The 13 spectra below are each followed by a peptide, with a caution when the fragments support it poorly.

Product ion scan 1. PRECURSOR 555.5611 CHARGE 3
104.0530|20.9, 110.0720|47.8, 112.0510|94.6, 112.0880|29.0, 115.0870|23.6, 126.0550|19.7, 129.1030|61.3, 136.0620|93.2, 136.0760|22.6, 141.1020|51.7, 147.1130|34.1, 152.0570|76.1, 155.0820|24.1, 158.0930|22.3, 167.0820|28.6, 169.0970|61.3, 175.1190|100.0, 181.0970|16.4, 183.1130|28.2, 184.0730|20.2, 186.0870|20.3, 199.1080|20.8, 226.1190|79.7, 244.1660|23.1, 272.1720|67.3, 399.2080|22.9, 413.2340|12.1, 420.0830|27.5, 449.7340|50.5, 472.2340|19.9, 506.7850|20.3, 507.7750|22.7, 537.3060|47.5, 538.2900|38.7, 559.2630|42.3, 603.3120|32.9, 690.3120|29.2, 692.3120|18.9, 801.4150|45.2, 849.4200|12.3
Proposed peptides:
  RYNNGSGQMSMS(ph)PR - 85%
Peak annotations:
mz,ion
104.0530,immonium M
112.0880,immonium R-NH3
136.0760,immonium Y
158.0930,y1-NH3
175.1190,y1
272.1720,y2
472.2340,y4-H3PO4
559.2630,y5-H3PO4
690.3120,y6-H3PO4
692.3120,b6

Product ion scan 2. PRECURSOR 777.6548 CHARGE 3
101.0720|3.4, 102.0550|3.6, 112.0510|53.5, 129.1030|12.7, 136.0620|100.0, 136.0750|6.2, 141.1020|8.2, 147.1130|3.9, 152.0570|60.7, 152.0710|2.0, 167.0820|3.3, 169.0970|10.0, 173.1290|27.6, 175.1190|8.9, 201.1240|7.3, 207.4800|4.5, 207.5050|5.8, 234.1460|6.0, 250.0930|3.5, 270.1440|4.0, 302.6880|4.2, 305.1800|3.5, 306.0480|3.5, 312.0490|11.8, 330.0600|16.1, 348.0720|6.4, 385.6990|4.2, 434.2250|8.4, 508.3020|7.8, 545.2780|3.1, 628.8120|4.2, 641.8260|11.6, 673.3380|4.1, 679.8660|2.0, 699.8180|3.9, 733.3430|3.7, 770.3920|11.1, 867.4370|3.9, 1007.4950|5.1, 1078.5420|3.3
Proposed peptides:
  TVDSDSGYGEGSAAS(ph)PPGANAANR - 90%
Peak annotations:
mz,ion
102.0550,immonium E
136.0750,immonium Y
173.1290,a2
175.1190,y1
201.1240,b2
385.6990,y8 2+
434.2250,y9 2+
545.2780,y5
673.3380,y7
770.3920,y8
867.4370,y9
1007.4950,y11-H3PO4
1078.5420,y12-H3PO4

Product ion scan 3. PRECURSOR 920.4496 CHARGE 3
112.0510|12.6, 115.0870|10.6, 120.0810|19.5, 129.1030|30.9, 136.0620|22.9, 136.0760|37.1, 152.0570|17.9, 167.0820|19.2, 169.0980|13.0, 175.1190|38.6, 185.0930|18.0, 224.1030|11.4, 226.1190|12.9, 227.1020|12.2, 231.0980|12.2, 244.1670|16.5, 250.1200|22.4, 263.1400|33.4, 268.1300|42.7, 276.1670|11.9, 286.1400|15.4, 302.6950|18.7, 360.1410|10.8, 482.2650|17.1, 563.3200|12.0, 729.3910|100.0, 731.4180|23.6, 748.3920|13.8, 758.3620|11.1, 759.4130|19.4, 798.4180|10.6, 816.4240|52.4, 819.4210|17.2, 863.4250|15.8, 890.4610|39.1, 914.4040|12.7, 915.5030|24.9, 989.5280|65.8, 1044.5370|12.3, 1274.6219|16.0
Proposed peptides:
  KTTSSTAAAAVPSTITEEVSPS(ph)TSVTR - 80%
Peak annotations:
mz,ion
167.0820,internal PS-H2O
175.1190,y1
185.0930,internal PS
231.0980,internal TE
268.1300,internal PST-H2O
276.1670,y2
286.1400,internal PST
360.1410,internal TEE
563.3200,y5
729.3910,y7-H3PO4
748.3920,b8
816.4240,y8-H3PO4
819.4210,b9
890.4610,b10
914.4040,y8
915.5030,y9-H3PO4
989.5280,b11
1044.5370,y10-H3PO4
1274.6219,y12-H3PO4

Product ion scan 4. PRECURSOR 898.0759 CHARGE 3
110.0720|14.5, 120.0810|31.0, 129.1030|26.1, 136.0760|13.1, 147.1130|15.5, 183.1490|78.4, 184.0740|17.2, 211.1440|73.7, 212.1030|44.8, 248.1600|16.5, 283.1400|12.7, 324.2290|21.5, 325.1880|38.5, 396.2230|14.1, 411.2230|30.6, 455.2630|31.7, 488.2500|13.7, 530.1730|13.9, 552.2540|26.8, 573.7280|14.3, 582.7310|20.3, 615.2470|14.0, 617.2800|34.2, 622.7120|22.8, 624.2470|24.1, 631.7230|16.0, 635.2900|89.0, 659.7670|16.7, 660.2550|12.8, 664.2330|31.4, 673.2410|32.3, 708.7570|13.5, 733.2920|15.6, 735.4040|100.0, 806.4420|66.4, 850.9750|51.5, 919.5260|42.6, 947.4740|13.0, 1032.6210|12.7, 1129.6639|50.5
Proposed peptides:
  EREHT(ph)PDDSDTAEPLIAPNIYTK - 90%
  EREHTPDDS(ph)DTAEPLIAPNIYTK - 10%
Too few site-determining ions to place the modification firmly.
Peak annotations (top candidate):
mz,ion
110.0720,immonium H
129.1030,y1-H2O
136.0760,immonium Y
147.1130,y1
183.1490,internal PL-CO
211.1440,internal PL
212.1030,internal PN
248.1600,y2
283.1400,internal APN
324.2290,internal PLI
325.1880,internal PNI
396.2230,internal IAPN
411.2230,y3
488.2500,internal PNIY
530.1730,internal PDDSD
552.2540,b4
582.7310,b10-H3PO4 2+
622.7120,b10-H2O 2+
631.7230,b10 2+
635.2900,b5-H3PO4
673.2410,b11-H2O 2+
708.7570,b12-H2O 2+
733.2920,b13-H3PO4 2+
735.4040,y6
806.4420,y7
919.5260,y8
1129.6639,y10

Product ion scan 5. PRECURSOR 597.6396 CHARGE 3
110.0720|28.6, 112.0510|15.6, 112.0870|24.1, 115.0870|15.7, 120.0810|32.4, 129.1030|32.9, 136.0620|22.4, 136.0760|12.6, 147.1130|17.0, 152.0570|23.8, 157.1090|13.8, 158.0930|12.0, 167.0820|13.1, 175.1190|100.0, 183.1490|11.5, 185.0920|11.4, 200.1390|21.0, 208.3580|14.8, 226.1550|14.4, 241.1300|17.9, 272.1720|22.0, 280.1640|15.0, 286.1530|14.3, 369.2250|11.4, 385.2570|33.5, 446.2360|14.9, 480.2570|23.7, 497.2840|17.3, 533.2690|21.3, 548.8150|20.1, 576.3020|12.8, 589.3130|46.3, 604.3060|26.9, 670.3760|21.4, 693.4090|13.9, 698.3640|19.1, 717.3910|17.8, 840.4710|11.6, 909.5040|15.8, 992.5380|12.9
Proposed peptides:
  ATLS(ph)PVSPIQIASPSSR - 45%
  ATLSPVS(ph)PIQIASPSSR - 40%
Too few site-determining ions to place the modification firmly.
Peak annotations (top candidate):
mz,ion
112.0870,immonium R-NH3
157.1090,y1-H2O
158.0930,y1-NH3
175.1190,y1
446.2360,y4
533.2690,y5
604.3060,y6
717.3910,y7

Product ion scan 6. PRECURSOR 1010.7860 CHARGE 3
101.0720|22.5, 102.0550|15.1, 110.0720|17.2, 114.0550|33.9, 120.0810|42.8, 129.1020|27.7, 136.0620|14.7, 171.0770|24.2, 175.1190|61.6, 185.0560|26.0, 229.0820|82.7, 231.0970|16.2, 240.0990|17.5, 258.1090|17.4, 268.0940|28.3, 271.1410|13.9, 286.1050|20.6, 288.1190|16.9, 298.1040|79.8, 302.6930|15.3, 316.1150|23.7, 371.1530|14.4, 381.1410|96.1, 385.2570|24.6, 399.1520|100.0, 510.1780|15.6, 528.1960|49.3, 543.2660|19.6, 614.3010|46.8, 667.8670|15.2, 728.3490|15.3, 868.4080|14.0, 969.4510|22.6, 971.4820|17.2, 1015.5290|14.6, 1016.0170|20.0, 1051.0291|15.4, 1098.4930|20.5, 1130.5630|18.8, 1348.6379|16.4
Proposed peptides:
  (ac)-ADSTEQSAAAQLLQQHLETAS(ph)NAGSSHR - 80%
  (ac)-ADSTEQSAAAQLLQQHLET(ph)ASNAGSSHR - 10%
Too few site-determining ions to place the modification firmly.
Peak annotations (top candidate):
mz,ion
101.0720,immonium Q
102.0550,immonium E
110.0720,immonium H
114.0550,b1
175.1190,y1
229.0820,b2
231.0970,internal TE
240.0990,internal EQ-H2O
258.1090,internal EQ
271.1410,internal AAQ
288.1190,a3
298.1040,b3-H2O
316.1150,b3
399.1520,b4-H2O
528.1960,b5-H2O
543.2660,y5
614.3010,y6
728.3490,y7
868.4080,y9-H3PO4
969.4510,y10-H3PO4
1051.0291,y20-H3PO4 2+
1098.4930,y11-H3PO4
1348.6379,y13-H3PO4

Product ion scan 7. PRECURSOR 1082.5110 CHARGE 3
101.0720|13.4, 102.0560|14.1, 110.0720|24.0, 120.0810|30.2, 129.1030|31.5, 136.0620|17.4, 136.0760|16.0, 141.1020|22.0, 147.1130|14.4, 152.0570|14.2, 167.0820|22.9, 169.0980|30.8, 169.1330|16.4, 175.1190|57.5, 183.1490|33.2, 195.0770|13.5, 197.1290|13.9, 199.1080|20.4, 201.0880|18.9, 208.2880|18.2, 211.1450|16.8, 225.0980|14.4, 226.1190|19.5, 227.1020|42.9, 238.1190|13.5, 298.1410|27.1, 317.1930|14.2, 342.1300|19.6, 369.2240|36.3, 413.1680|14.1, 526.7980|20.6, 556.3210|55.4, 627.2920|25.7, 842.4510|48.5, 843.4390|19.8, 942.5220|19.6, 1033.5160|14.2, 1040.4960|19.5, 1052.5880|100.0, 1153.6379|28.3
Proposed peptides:
  HSMSAIGSGQASGTGSVAS(ph)PELTPIGTQPANVR - 35%
  HSMSAIGS(ph)GQASGTGSVASPELTPIGTQPANVR - 10%
  HSMSAIGSGQAS(ph)GTGSVASPELTPIGTQPANVR - 5%
Too few site-determining ions to place the modification firmly.
Peak annotations (top candidate):
mz,ion
101.0720,immonium Q
102.0560,immonium E
110.0720,immonium H
175.1190,y1
225.0980,b2
526.7980,y10 2+
556.3210,y5
627.2920,b6
842.4510,y8
1052.5880,y10
1153.6379,y11

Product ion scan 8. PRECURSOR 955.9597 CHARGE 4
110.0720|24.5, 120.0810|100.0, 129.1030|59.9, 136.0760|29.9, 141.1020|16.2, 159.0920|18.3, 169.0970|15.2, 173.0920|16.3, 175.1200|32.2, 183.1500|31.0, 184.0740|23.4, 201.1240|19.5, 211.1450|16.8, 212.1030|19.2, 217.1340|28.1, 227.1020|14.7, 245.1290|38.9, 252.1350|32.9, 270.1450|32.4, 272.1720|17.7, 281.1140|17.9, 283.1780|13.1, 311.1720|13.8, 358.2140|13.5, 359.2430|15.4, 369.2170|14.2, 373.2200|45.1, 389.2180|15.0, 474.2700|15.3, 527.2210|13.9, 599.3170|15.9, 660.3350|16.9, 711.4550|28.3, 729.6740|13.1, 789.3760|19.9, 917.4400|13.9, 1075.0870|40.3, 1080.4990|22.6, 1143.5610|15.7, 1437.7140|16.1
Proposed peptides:
  DRDAS(ph)PVPSRPRT(ph)PVPAPEVVPFLYQEADDIAR - 60%
  DRDAS(ph)PVPS(ph)RPRTPVPAPEVVPFLYQEADDIAR - 25%
Too few site-determining ions to place the modification firmly.
Peak annotations (top candidate):
mz,ion
120.0810,immonium F
136.0760,immonium Y
175.1200,y1
358.2140,internal PFL
359.2430,y3
474.2700,y4
527.2210,b5-H3PO4
660.3350,y6
789.3760,y7
917.4400,y8
1080.4990,y9
1437.7140,y12

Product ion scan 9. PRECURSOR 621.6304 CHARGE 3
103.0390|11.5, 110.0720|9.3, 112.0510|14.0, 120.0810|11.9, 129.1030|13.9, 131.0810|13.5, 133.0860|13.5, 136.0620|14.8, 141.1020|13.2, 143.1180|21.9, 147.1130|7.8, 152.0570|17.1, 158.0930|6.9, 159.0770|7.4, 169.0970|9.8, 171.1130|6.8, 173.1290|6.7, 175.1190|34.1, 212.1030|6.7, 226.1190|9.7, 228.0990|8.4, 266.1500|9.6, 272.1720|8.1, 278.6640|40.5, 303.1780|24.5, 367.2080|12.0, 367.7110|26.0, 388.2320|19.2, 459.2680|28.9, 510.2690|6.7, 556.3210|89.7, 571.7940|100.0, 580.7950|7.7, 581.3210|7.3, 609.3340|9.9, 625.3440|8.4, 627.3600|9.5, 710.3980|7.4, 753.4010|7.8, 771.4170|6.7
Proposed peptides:
  GLTTHVTGGS(ph)TGSAPAGGVR - 40%
  GLTTHVTGGST(ph)GSAPAGGVR - 20%
  GLTTHVT(ph)GGSTGSAPAGGVR - 20%
  GLTTHVTGGSTGS(ph)APAGGVR - 10%
Too few site-determining ions to place the modification firmly.
Peak annotations (top candidate):
mz,ion
110.0720,immonium H
131.0810,internal TG-CO
141.1020,internal AP-CO
143.1180,a2
158.0930,y1-NH3
159.0770,internal TG
169.0970,internal AP
171.1130,b2
175.1190,y1
226.1190,internal PAG
278.6640,y6 2+
388.2320,y4
459.2680,y5
510.2690,b5
556.3210,y6
609.3340,b6
627.3600,y7
753.4010,y9-H2O
771.4170,y9

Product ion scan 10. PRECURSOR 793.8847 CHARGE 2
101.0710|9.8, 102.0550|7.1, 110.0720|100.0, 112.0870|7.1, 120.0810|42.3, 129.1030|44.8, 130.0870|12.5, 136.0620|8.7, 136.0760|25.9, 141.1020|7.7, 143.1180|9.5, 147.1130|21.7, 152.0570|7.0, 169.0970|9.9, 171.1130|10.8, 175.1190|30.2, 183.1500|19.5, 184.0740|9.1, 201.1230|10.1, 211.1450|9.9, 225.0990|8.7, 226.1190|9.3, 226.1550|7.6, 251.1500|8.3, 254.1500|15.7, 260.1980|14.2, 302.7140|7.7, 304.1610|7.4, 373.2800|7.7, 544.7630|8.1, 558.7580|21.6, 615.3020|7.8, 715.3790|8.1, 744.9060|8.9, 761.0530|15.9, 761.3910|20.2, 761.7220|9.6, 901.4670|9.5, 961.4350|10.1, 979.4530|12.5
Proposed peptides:
  S(ph)ALSHDGESLHLLK - 75%
  SALS(ph)HDGESLHLLK - 10%
  SALSHDGES(ph)LHLLK - 5%
Too few site-determining ions to place the modification firmly.
Peak annotations (top candidate):
mz,ion
102.0550,immonium E
110.0720,immonium H
129.1030,y1-H2O
130.0870,y1-NH3
147.1130,y1
254.1500,b3-H3PO4
260.1980,y2
373.2800,y3
558.7580,b11-H3PO4 2+
615.3020,b12-H3PO4 2+
744.9060,p-H3PO4 2+
979.4530,b10-H3PO4

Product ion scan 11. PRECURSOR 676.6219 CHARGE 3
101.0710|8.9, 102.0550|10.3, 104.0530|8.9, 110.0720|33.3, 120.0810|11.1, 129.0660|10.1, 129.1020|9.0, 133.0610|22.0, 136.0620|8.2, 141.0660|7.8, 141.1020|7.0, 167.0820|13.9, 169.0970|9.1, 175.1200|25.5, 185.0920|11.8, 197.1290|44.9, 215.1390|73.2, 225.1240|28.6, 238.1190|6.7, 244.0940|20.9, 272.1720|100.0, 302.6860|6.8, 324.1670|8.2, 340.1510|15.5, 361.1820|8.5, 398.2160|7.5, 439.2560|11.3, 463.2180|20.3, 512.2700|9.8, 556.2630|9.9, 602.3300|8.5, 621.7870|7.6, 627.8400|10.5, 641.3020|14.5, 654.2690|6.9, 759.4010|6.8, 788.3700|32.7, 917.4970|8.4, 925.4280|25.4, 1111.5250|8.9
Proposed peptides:
  ELDQTTMSVHFENGS(ph)PR - 95%
Peak annotations:
mz,ion
101.0710,immonium Q
102.0550,a1
104.0530,immonium M
110.0720,immonium H
120.0810,immonium F
175.1200,y1
215.1390,a2
225.1240,b2-H2O
244.0940,internal DQ
272.1720,y2
324.1670,internal SVH
340.1510,b3-H2O
398.2160,y4-H3PO4
463.2180,y8-H3PO4 2+
556.2630,y10-H3PO4 2+
621.7870,y11-H3PO4 2+
641.3020,y6-H3PO4
788.3700,y7-H3PO4
925.4280,y8-H3PO4
1111.5250,y10-H3PO4

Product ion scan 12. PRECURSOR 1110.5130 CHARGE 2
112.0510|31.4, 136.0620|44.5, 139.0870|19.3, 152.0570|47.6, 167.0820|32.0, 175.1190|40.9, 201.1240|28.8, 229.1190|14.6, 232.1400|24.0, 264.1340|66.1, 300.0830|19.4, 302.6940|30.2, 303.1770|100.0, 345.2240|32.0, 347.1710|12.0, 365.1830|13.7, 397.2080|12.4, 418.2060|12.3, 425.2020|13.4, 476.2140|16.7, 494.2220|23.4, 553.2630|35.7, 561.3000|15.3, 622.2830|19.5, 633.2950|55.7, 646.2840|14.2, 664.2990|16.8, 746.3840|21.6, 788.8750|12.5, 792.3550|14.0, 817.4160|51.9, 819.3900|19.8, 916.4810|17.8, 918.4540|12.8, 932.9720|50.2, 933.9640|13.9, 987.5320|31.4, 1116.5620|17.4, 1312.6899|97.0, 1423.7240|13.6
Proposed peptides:
  TSS(ph)PPTEQPVEAVAISQDQR - 60%
  T(ph)SSPPTEQPVEAVAISQDQR - 25%
  TS(ph)SPPTEQPVEAVAISQDQR - 15%
Too few site-determining ions to place the modification firmly.
Peak annotations (top candidate):
mz,ion
175.1190,y1
201.1240,internal IS
229.1190,internal VE
303.1770,y2
397.2080,internal PVEA
418.2060,y3
425.2020,internal PPTE
553.2630,b6-H3PO4
633.2950,y5
746.3840,y6
817.4160,y7
916.4810,y8
932.9720,y17 2+
987.5320,y9
1116.5620,y10
1312.6899,y12
1423.7240,y13-NH3

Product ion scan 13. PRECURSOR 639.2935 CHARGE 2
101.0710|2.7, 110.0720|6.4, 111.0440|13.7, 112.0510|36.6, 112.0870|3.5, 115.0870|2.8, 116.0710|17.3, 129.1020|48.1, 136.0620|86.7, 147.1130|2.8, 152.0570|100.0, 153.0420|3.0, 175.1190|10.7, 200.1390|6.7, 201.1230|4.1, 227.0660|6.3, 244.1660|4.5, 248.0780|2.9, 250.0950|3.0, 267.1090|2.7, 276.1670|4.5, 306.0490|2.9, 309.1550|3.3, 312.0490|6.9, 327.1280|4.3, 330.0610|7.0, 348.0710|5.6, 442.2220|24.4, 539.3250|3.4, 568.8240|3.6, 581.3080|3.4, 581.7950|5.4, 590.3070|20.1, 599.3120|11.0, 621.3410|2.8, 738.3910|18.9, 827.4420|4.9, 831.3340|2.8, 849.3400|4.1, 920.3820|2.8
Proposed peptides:
  RAMT(ph)PPPSGQR - 60%
Peak annotations:
mz,ion
101.0710,immonium Q
112.0870,immonium R-NH3
175.1190,y1
442.2220,b4-H3PO4
590.3070,p-H3PO4 2+
738.3910,y7

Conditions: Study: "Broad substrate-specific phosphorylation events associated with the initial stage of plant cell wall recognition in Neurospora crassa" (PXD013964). The sample was sourced from Neurospora crassa. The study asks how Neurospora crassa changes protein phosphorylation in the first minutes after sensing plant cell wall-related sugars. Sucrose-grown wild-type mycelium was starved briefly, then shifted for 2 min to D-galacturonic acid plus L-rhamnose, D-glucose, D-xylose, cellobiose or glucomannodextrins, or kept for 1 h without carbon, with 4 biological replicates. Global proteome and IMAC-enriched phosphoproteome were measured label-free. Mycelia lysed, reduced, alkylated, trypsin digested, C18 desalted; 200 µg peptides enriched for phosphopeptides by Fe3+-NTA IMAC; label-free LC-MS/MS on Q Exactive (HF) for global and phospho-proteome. Proteins were subjected to digestion with trypsin.